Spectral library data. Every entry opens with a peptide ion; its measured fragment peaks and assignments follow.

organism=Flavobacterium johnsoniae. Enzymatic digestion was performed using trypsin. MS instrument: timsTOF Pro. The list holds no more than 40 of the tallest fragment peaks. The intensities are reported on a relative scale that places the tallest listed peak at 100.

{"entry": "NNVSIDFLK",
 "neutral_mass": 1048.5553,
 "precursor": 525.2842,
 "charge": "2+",
 "peak_list": [[722.407, 100, "y6"], [324.641, 29], [821.480, 26, "y7"], [609.243, 21], [515.713, 19], [527.281, 16], [461.270, 15], [266.111, 14], [515.178, 13], [600.267, 13], [283.137, 13], [538.253, 12], [653.347, 12], [641.321, 12], [931.462, 12], [463.217, 11, "int. SIDF"], [817.468, 11], [224.099, 10], [508.261, 10], [675.205, 10], [465.227, 8], [864.487, 8], [945.496, 8], [935.517, 7, "y8"], [764.400, 7], [415.192, 7, "b4"], [723.434, 7], [612.299, 5], [741.295, 4]]}
Match confidence: 99%

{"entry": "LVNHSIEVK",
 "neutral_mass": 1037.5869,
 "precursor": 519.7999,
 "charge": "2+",
 "peak_list": [[712.403, 100, "y6"], [793.420, 44, "b7"], [246.178, 40, "y2"], [454.747, 33, "y8-NH3++"], [575.332, 33, "y5"], [680.339, 32], [414.226, 32], [436.268, 27], [581.262, 26], [892.496, 22, "b8"], [465.258, 22], [463.259, 20, "y8++"], [270.117, 20], [664.380, 19, "b6"], [826.439, 19, "y7"], [551.294, 18, "b5"], [511.790, 18], [564.250, 17], [394.186, 17], [809.404, 17, "y7-NH3"], [340.140, 16], [462.253, 15], [761.387, 15], [524.293, 14], [404.715, 13, "y7-H2O++"], [512.228, 13], [646.380, 13, "b6-H2O"], [252.106, 12], [828.434, 12], [663.289, 12], [348.166, 11], [836.475, 11], [618.372, 10], [748.400, 10], [796.104, 10], [493.254, 10], [529.206, 10], [765.430, 10, "a7"], [780.340, 9], [437.264, 9]]}
Match confidence: 99%

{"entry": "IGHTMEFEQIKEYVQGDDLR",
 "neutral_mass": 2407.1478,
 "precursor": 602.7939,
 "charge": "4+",
 "peak_list": [[575.278, 100, "y5"], [1443.697, 75, "b12"], [703.337, 46, "y6"], [816.373, 46, "b7"], [1606.767, 38, "b13"], [732.378, 31, "y12++"], [686.313, 20, "y6-NH3"], [854.920, 19], [865.439, 17], [520.280, 16, "int. KEYV"], [288.199, 15, "y2"], [325.649, 14], [772.375, 14], [556.955, 13], [495.910, 13], [605.048, 13], [554.573, 13], [592.294, 12], [537.743, 12], [579.789, 12], [423.722, 11], [527.259, 11], [641.313, 11, "a6"], [616.636, 10], [799.351, 10], [492.278, 10], [669.343, 10], [588.312, 10], [619.857, 10], [786.869, 10], [839.427, 10], [518.262, 10, "y4"], [540.261, 9, "b5"], [567.818, 9], [669.305, 9, "b6"], [269.127, 9], [484.205, 9], [500.246, 9, "y4-H2O"], [645.724, 9], [786.390, 9]]}
Match confidence: 99%

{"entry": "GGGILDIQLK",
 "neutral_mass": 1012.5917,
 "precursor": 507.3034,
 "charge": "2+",
 "peak_list": [[729.450, 100, "y6"], [616.366, 43, "y5"], [814.387, 18], [370.246, 14, "y3-H2O"], [484.327, 13], [501.342, 11, "y4"], [601.389, 9], [357.182, 9], [257.157, 9], [704.378, 9], [342.196, 8], [388.253, 8, "y3"], [525.243, 8], [736.401, 8, "b8-H2O"], [781.340, 8], [465.210, 7], [432.752, 7], [530.340, 7], [419.248, 7], [718.294, 6], [405.244, 6], [589.299, 6], [369.216, 6], [683.332, 6], [828.461, 6], [764.304, 6], [849.481, 6, "b9-H2O"], [585.369, 6], [699.407, 6], [800.404, 5], [485.268, 5], [570.258, 5], [617.309, 5], [752.373, 5], [753.455, 5], [785.502, 5], [721.468, 5], [802.479, 5], [732.458, 5], [842.527, 5, "y7"]]}
Match confidence: 99%